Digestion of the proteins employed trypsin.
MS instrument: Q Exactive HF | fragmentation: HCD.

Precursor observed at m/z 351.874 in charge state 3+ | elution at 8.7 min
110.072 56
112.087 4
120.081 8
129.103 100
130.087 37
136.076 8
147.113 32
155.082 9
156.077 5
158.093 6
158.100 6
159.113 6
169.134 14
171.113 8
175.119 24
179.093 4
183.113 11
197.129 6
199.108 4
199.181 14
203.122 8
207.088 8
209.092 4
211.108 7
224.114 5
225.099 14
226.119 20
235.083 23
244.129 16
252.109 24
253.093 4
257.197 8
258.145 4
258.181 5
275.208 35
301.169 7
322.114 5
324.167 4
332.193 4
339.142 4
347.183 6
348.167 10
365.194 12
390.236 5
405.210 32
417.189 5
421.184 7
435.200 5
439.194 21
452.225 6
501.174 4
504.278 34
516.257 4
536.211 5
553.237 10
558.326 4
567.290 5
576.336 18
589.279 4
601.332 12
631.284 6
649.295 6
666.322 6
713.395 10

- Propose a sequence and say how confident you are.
  ILNHSVDKK, secure

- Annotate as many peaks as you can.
  147.113	y1
275.208	y2
390.236	y3
576.336	y5
713.395	y6
129.103	y1-H2O
130.087	y1-NH3
257.197	y2-H2O
258.181	y2-NH3
558.326	y5-H2O
199.181	a2
324.167	HSV internal
339.142	NHS internal
365.194	LNH internal
439.194	HSVD internal
452.225	LNHS internal
110.072	immonium H

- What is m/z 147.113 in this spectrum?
  m/z 147.113 is assigned as y1, that is, the last residue (K), charge 1+.

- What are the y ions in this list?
  y1, y2, y3, y5 and y6.

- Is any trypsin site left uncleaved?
  The enzyme failed to cut after K8, giving a count of 1.

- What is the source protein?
  Chromodomain-helicase-DNA-binding protein 4 (Chd4, Q6PDQ2), residues 620 to 628.